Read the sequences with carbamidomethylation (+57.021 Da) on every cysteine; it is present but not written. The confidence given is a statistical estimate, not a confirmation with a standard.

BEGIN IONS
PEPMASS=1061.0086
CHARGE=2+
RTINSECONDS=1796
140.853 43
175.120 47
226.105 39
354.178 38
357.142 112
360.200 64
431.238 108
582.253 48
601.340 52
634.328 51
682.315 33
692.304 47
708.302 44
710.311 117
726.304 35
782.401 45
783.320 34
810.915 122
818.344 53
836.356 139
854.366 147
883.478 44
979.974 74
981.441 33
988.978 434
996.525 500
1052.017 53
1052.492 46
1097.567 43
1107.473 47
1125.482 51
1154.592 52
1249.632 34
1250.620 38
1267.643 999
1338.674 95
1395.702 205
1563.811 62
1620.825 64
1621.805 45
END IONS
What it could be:
#1 GSPGSDGPAGAP(+15.99)GTP(+15.99)GPQGIAGQR (0.90)
PTMs: oxidation on P12 and oxidation on P15; Elemental formula: C86H137N29O34; Calculated mass: 2119.9883 Da; Precursor mass error: +6.8 ppm; Backbone bonds with an ion: 14 of 23; Organism: Pogona vitticeps; Observed mass: 2120.003 Da
What each peak is: 175.120 -> y1, 357.142 -> int PGSD, 360.200 -> y3, 431.238 -> y4, 601.340 -> y6, 634.328 -> y13(2+), 708.302 -> b9-H2O, 726.304 -> b9, 782.401 -> y17(2+), 783.320 -> b10, 810.915 -> y18(2+), 836.356 -> b11-H2O, 854.366 -> b11, 883.478 -> y9, 979.974 -> y22-H2O(2+), 988.978 -> y22(2+), 996.525 -> y10, 1052.492 -> parent-NH3(2+), 1097.567 -> y11, 1107.473 -> b14-H2O, 1125.482 -> b14, 1154.592 -> y12, 1249.632 -> y13-H2O, 1250.620 -> y13-NH3, 1267.643 -> y13, 1338.674 -> y14, 1395.702 -> y15, 1563.811 -> y17, 1620.825 -> y18

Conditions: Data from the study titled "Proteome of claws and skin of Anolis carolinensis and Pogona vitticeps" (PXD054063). The study covers Anolis carolinensis and Pogona vitticeps. enzyme=trypsin. Note that the data were acquired on Orbitrap Exploris 480 with HCD fragmentation.